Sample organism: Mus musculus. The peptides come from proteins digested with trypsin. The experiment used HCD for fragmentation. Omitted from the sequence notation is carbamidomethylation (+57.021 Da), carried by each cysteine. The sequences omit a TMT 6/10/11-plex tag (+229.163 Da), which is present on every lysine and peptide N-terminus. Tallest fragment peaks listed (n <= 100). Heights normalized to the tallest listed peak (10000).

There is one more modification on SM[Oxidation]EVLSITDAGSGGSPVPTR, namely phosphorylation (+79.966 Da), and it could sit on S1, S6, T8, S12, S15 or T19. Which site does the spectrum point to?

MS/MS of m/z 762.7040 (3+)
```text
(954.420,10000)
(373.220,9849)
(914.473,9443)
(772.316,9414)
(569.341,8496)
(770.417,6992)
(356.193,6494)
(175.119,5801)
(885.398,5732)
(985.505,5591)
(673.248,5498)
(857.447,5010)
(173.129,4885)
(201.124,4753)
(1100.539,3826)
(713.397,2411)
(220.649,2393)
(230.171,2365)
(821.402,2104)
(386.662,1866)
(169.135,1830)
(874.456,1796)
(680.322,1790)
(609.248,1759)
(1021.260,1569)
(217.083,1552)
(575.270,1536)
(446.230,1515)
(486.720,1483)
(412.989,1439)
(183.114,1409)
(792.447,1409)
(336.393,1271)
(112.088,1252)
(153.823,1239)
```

Supporting ion data: b3 at 673.248, b4 at 772.316 and b5 at 885.398. Fit: S1, not S6. What is seen for b3 at 673.248, b4 at 772.316 and b5 at 885.398 fits S1 and does not fit T8. ion(s): b4 at 772.316, b5 at 885.398 and y10 at 914.473 | fits: S1 | does not fit: S12. Position of the modification: S1. Written out: S[Phospho]M[Oxidation]EVLSITDAGSGGSPVPTR.

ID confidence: 0.99
Annotated peaks:
112.09	immonium R-NH3
173.13	int. LS-CO
175.12	y1
183.11	int. LS-H2O
201.12	int. LS
217.08	int. TD
230.17	tag ion
356.19	y3-NH3
373.22	y3
446.23	b2-H3PO4
569.34	y5
575.27	b3-H3PO4
609.25	b3-CH4SO
673.25	b3
713.40	y7
770.42	y8
772.32	b4
821.40	b5-CH4SO
857.45	y9
874.46	b6-H3PO4
885.40	b5
914.47	y10
954.42	b6-H2O
985.51	y11
1100.54	y12